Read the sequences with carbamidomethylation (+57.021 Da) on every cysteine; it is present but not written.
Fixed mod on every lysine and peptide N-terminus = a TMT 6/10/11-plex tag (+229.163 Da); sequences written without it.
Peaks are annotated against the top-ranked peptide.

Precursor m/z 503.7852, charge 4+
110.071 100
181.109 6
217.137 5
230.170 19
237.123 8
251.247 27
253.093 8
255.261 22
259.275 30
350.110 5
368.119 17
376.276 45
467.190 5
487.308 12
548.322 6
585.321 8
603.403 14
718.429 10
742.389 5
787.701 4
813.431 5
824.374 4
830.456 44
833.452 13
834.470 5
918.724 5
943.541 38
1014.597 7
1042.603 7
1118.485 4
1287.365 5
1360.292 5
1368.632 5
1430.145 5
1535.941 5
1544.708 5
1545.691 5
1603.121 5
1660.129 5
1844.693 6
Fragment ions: [(376.276, "y1"), (603.403, "y3"), (718.429, "y4"), (833.452, "y5"), (830.456, "b5"), (943.541, "b6"), (1042.603, "b7"), (487.308, "y2-NH3"), (585.321, "b3-NH3"), (813.431, "b5-NH3"), (253.093, "internal HD"), (368.119, "internal HDD"), (467.190, "internal VHDD"), (110.071, "Imm-H"), (230.170, "whole tag")]
Peptide matches:
* RTDIDLVHDDVQK	99%
Formula: C81[13C]8H148N22[15N]2O28; Theoretical neutral mass: 2011.1104 Da; Matched intensity: 64%; Cleavages seen: 7 of 12; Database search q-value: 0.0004; Precursor neutral mass: 2011.112 Da; Order not shown by the fragments: R1-D5, V11-Q12

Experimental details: Organism of origin: Mytilus galloprovincialis. Sample details: run type: fraction series; material: gills; mixed conditions: control, solvent control (acetone) and TDCPP 10 µg/L at 7 and 28 days; extract: high pH reversed-phase peptide fraction; fraction: fraction 3. Digestion: trypsin. The peptides were measured on LTQ Orbitrap Elite.